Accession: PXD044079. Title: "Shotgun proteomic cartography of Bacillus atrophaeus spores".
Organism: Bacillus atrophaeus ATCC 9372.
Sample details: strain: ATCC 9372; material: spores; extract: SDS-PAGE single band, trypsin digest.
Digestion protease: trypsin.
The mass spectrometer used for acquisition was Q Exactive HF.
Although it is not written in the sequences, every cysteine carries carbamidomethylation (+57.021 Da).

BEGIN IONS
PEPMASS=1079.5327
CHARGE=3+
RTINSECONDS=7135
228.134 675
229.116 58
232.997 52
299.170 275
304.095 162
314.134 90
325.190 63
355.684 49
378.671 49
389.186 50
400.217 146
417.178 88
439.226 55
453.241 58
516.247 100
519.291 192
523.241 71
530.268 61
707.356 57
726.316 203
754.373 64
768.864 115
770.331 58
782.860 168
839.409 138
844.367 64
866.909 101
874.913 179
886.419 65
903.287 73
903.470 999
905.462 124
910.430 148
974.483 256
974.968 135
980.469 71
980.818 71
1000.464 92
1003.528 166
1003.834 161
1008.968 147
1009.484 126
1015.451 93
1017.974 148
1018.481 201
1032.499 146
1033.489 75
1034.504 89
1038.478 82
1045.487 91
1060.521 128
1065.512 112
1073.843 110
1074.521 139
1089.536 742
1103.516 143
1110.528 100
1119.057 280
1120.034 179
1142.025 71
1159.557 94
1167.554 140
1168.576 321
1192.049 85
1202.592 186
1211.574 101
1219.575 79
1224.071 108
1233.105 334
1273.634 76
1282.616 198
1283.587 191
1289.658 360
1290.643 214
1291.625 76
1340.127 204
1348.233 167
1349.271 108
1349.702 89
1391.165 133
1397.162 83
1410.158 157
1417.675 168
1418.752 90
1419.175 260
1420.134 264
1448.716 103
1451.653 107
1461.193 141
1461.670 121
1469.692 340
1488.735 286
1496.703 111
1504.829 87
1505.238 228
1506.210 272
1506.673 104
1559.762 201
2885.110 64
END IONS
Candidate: NLATGTDVEVGEAVGIIAAQSIGEPGTQLTMR plus a calcium ion in place of two protons (+37.947 Da), site not determined
How sure: 0.40
Identified fragments: 228.13: b2, 229.12: internal-VE, 299.17: b3, 400.22: b4, 439.23: b5-18, 754.37: b8-18, 903.47: y8, 1032.50: y9, 1073.84: parent-17^3, 1089.54: y10, 1110.53: y22-17^2, 1119.06: y22^2, 1159.56: y23-18^2, 1168.58: y23^2, 1202.59: y11, 1224.07: y24-18^2, 1233.11: y24^2, 1273.63: y25-18^2, 1282.62: y25^2, 1289.66: y12, 1340.13: y26^2, 1410.16: y28-18^2, 1417.68: y13, 1419.18: y28^2, 1451.65: b15, 1461.19: y29-17^2, 1469.69: y29^2, 1488.74: y14, 1496.70: y30-17^2, 1505.24: y30^2, 1559.76: y15